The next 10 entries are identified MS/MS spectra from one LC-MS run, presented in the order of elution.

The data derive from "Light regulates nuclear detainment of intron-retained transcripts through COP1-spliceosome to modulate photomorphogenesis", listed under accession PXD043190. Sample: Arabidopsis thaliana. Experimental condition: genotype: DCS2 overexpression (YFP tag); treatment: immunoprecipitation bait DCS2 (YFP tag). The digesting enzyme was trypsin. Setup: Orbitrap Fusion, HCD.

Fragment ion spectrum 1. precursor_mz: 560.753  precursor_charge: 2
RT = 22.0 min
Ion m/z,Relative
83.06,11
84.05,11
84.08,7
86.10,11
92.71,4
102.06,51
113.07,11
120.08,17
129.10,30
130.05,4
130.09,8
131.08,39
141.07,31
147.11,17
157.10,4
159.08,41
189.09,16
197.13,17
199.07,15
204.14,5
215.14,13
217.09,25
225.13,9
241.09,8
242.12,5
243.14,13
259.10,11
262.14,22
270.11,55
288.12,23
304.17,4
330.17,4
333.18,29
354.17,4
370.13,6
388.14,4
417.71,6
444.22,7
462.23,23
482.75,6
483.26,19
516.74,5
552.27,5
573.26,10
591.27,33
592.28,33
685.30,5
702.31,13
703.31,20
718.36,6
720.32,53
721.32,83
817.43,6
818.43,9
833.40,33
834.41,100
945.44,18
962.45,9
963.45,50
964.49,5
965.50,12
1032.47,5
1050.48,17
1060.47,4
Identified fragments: 147.11 [y1 +K] | 262.14 [y2 +D] | 333.18 [y3 +A] | 462.23 [y4 +E] | 591.27 [y5 +E] | 720.32 [y6 +E] | 833.40 [y7 +L] | 962.45 [y8 +E] | 159.08 [b2 +AS] | 288.12 [b3 +E] | 129.10 [y1-18] | 130.09 [y1-17] | 444.22 [y4-18] | 573.26 [y5-18] | 702.31 [y6-18] | 141.07 [b2-18] | 270.11 [b3-18] | 131.08 [a2] | 330.17 [internal-SEL] | 370.13 [internal-EEE-18] | 388.14 [internal-EEE] | 84.05 [E-18 immonium] | 84.08 [K-17 immonium] | 86.10 [L/I immonium] | 102.06 [E immonium]
Leading candidate: ASELEEEADK - 99%
Mods: none | Calculated mass: 1119.4932 Da | Backbone bonds with an ion: 8 of 9 | Neutral mass: 1119.491 Da

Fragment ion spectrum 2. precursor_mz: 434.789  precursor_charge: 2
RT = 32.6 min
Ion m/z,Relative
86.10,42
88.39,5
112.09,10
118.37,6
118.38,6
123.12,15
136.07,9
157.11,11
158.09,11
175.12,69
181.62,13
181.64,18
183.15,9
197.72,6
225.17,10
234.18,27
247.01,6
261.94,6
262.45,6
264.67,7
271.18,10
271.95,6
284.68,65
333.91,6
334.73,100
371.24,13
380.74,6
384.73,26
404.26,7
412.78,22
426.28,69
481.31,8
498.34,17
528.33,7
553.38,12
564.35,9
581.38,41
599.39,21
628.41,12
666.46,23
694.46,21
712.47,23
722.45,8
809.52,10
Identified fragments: 175.12 [y1 +R] | 498.34 [y4 +PLL] | 599.39 [y5 +T] | 712.47 [y6 +I] | 371.24 [b3 +RIT] | 581.38 [b5 +PL] | 694.46 [b6 +L] | 157.11 [y1-18] | 158.09 [y1-17] | 271.18 [y2-17] | 481.31 [y4-17] | 564.35 [b5-17] | 553.38 [a5] | 666.46 [a6] | 426.28 [parent-17(2+)] | 86.10 [L/I immonium] | 112.09 [R-17 immonium]
Leading candidate: RITPLLR - 99%
Mods: none | Calculated mass: 867.5654 Da | Backbone bonds with an ion: 5 of 6 | Neutral mass: 867.563 Da

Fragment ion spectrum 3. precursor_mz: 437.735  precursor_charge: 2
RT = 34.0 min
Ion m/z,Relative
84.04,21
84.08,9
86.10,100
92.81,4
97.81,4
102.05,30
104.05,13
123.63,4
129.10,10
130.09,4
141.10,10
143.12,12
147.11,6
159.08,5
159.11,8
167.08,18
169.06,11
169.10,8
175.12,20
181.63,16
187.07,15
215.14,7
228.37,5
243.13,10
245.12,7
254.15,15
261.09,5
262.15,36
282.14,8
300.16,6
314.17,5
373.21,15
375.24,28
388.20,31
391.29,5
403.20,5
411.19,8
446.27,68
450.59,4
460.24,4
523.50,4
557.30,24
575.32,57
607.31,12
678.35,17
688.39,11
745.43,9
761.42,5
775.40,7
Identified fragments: 175.12 [y1 +R] | 262.15 [y2 +S] | 375.24 [y3 +I] | 446.27 [y4 +A] | 575.32 [y5 +E] | 688.39 [y6 +L] | 373.21 [y7(2+) +G] | 187.07 [b2 +EG] | 300.16 [b3 +L] | 245.12 [y2-17] | 557.30 [y5-18] | 169.06 [b2-18] | 282.14 [b3-18] | 411.19 [b4-18] | 102.05 [a1] | 159.08 [a2] | 215.14 [internal-LE-28] | 243.13 [internal-LE] | 314.17 [internal-LEA] | 84.04 [E-18 immonium] | 86.10 [L/I immonium]
Leading candidate: EGLEAISR - 99%
Mods: none | Calculated mass: 873.4556 Da | Backbone bonds with an ion: 7 of 7 | Neutral mass: 873.455 Da

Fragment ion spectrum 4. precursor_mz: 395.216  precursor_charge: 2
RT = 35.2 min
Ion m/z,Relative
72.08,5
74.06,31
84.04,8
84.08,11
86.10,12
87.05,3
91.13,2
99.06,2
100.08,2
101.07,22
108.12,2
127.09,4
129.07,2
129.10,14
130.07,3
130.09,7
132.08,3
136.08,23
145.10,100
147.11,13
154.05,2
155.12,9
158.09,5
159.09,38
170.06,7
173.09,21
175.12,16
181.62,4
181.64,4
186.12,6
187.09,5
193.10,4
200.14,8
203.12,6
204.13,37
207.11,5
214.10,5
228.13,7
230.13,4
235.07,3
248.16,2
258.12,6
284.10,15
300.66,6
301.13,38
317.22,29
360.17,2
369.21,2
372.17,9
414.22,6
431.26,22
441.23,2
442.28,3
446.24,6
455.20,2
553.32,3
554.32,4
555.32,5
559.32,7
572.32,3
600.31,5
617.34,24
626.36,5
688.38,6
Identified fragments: 147.11 [y1 +K] | 204.13 [y2 +G] | 317.22 [y3 +I] | 431.26 [y4 +N] | 617.34 [y5 +W] | 688.38 [y6 +A] | 173.09 [b2 +TA] | 129.10 [y1-18] | 130.09 [y1-17] | 186.12 [y2-18] | 600.31 [y5-17] | 300.66 [y5-17(2+)] | 455.20 [b4-18] | 74.06 [a1] | 145.10 [a2] | 200.14 [internal-NI-28] | 228.13 [internal-NI] | 230.13 [internal-AW-28] | 258.12 [internal-AW] | 301.13 [internal-WN] | 372.17 [internal-AWN] | 84.08 [K-17 immonium] | 86.10 [L/I immonium] | 87.05 [N immonium] | 159.09 [W immonium]
Leading candidate: TAWNIGK - 99%
Mods: none | Calculated mass: 788.4181 Da | Backbone bonds with an ion: 6 of 6 | Neutral mass: 788.417 Da

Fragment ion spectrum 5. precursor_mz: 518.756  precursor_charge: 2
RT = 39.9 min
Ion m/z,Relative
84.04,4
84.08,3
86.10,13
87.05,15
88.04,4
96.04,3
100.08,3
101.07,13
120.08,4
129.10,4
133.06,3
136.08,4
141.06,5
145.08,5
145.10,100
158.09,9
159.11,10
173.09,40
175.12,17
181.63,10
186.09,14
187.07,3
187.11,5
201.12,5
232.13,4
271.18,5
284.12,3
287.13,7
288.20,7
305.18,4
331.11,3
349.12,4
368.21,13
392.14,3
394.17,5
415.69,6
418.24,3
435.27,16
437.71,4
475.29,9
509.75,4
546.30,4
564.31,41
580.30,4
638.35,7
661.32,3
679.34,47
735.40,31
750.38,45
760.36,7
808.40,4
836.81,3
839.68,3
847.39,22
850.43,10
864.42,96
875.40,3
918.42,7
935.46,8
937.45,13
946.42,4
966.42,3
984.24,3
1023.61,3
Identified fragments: 175.12 [y1 +R] | 288.20 [y2 +I] | 435.27 [y3 +F] | 564.31 [y4 +E] | 679.34 [y5 +D] | 750.38 [y6 +A] | 864.42 [y7 +N] | 935.46 [y8 +A] | 173.09 [b2 +TA] | 287.13 [b3 +N] | 158.09 [y1-17] | 271.18 [y2-17] | 418.24 [y3-17] | 546.30 [y4-18] | 847.39 [y7-17] | 145.10 [a2] | 509.75 [parent-18(2+)] | 186.09 [internal-AN] | 187.07 [internal-AD] | 392.14 [internal-DEF] | 84.04 [E-18 immonium] | 86.10 [L/I immonium] | 87.05 [N immonium] | 88.04 [D immonium] | 120.08 [F immonium]
Leading candidate: TANADEFIR - 99%
Mods: none | Calculated mass: 1035.4985 Da | Backbone bonds with an ion: 8 of 8 | Neutral mass: 1035.497 Da

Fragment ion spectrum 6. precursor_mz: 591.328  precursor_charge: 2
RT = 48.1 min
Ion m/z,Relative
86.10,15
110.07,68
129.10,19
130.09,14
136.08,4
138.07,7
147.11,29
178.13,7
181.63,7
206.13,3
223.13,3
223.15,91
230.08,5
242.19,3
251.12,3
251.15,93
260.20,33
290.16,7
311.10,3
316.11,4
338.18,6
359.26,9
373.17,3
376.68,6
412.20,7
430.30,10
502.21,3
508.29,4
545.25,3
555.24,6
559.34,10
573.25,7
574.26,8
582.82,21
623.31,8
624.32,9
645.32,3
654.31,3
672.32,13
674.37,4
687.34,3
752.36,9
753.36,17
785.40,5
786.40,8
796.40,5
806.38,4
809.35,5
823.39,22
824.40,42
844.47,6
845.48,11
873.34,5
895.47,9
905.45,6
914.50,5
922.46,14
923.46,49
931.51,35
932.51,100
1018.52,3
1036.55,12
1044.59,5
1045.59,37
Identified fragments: 147.11 [y1 +K] | 260.20 [y2 +I] | 359.26 [y3 +V] | 430.30 [y4 +A] | 559.34 [y5 +E] | 674.37 [y6 +D] | 844.47 [y8 +GL] | 931.51 [y9 +S] | 1044.59 [y10 +L] | 251.15 [b2 +HL] | 338.18 [b3 +S] | 508.29 [b5 +GL] | 623.31 [b6 +D] | 752.36 [b7 +E] | 376.68 [b7(2+)] | 823.39 [b8 +A] | 412.20 [b8(2+)] | 922.46 [b9 +V] | 129.10 [y1-18] | 130.09 [y1-17] | 242.19 [y2-18] | 223.15 [a2] | 316.11 [internal-DEA] | 373.17 [internal-SGLD] | 86.10 [L/I immonium] | 110.07 [H immonium]
Leading candidate: HLSGLDEAVIK - 99%
Mods: none | Calculated mass: 1180.6452 Da | Backbone bonds with an ion: 9 of 10 | Neutral mass: 1180.641 Da

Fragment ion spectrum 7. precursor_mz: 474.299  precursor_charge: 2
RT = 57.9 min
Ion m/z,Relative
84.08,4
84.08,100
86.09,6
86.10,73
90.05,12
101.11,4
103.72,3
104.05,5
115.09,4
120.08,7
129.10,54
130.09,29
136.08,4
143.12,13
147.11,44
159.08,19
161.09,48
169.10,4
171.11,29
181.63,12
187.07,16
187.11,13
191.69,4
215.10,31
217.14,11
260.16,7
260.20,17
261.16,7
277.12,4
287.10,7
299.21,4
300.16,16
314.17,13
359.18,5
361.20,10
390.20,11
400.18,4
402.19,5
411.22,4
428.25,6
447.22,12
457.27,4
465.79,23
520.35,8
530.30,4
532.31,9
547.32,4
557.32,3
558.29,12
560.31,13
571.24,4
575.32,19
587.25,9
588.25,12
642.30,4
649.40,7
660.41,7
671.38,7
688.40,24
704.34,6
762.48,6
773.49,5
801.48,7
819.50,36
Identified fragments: 147.11 [y1 +K] | 260.20 [y2 +I] | 520.35 [y4 +FL] | 649.40 [y5 +E] | 762.48 [y6 +I] | 819.50 [y7 +G] | 299.21 [b3 +KGI] | 428.25 [b4 +E] | 575.32 [b5 +F] | 688.40 [b6 +L] | 801.48 [b7 +I] | 129.10 [y1-18] | 130.09 [y1-17] | 169.10 [b2-17] | 411.22 [b4-17] | 558.29 [b5-17] | 671.38 [b6-17] | 101.11 [a1] | 660.41 [a6] | 773.49 [a7] | 465.79 [parent-17(2+)] | 300.16 [internal-GIE] | 390.20 [internal-IEF] | 447.22 [internal-GIEF] | 84.08 [K-17 immonium] | 86.10 [L/I immonium] | 120.08 [F immonium]
Leading candidate: KGIEFLIK - 99%
Mods: none | Calculated mass: 946.5852 Da | Backbone bonds with an ion: 7 of 7 | Neutral mass: 946.583 Da

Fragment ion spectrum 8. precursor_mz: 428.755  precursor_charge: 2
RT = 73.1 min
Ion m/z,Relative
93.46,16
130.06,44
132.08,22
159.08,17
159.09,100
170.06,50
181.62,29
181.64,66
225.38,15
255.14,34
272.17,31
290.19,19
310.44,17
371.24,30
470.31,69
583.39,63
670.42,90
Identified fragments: 272.17 [y2 +PR] | 371.24 [y3 +V] | 470.31 [y4 +V] | 583.39 [y5 +L] | 670.42 [y6 +S] | 255.14 [y2-17] | 159.09 [W immonium]
Leading candidate: WSLVVPR - 99%
Mods: none | Calculated mass: 855.4967 Da | Backbone bonds with an ion: 5 of 6 | Neutral mass: 855.495 Da

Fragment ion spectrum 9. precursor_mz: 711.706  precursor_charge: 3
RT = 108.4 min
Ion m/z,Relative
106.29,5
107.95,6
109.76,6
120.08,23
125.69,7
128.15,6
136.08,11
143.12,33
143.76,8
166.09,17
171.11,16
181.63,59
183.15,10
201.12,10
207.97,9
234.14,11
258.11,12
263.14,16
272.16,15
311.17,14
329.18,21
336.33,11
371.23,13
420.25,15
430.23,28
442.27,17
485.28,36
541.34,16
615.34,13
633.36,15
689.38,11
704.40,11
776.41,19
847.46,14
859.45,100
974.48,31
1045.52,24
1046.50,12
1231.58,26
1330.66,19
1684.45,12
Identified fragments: 234.14 [y2 +SK] | 420.25 [y4 +SV] | 859.45 [y8] | 430.23 [y8(2+)] | 974.48 [y9 +D] | 1045.52 [y10 +A] | 1231.58 [y12 +DA] | 1330.66 [y13 +V] | 171.11 [b2 +AV] | 329.18 [b4 +SA] | 442.27 [b5 +I] | 541.34 [b6 +V] | 704.40 [b7 +Y] | 311.17 [b4-18] | 143.12 [a2] | 201.12 [internal-LS] | 258.11 [internal-DAA] | 263.14 [internal-VY] | 272.16 [internal-SAI] | 136.08 [Y immonium]
Leading candidate: AVSAIVYVVDAADPDNLSVSK - 99%
Mods: none | Calculated mass: 2132.1001 Da | Backbone bonds with an ion: 12 of 20 | Neutral mass: 2132.096 Da

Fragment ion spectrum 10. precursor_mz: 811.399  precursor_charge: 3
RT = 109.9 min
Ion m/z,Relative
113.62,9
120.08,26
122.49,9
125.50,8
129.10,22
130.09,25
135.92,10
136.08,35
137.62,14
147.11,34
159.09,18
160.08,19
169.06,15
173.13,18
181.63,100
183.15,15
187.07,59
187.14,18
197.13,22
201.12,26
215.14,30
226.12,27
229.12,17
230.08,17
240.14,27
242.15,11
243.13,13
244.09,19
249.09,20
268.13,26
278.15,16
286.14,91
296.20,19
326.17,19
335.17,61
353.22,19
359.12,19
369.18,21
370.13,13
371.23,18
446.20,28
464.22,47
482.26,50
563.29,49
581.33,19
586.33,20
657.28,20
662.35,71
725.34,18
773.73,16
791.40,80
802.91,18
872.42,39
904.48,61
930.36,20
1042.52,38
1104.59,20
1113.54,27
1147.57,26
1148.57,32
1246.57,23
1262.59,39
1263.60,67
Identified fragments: 147.11 [y1 +K] | 278.15 [y2 +M] | 335.17 [y3 +G] | 464.22 [y4 +E] | 563.29 [y5 +V] | 662.35 [y6 +V] | 791.40 [y7 +E] | 904.48 [y8 +L] | 1147.57 [y10 +NE] | 1262.59 [y11 +D] | 187.07 [b2 +EG] | 286.14 [b3 +V] | 129.10 [y1-18] | 130.09 [y1-17] | 446.20 [y4-18] | 169.06 [b2-18] | 268.13 [b3-18] | 482.26 [b5-18] | 581.33 [b6-18] | 173.13 [internal-TV-28] | 187.14 [internal-IT-28] | 197.13 [internal-IT-18] | 201.12 [internal-TV] | 215.14 [internal-IT] | 229.12 [internal-LD] | 230.08 [internal-DN] | 243.13 [internal-EL] | 244.09 [internal-NE] | 359.12 [internal-DNE] | 371.23 [internal-GVIT] | 1148.57 [y10 M+1]
Leading candidate: EGVITVADGNTLDNELEVVEGMK - 99%
Mods: none | Calculated mass: 2431.1788 Da | Backbone bonds with an ion: 12 of 22 | Neutral mass: 2431.175 Da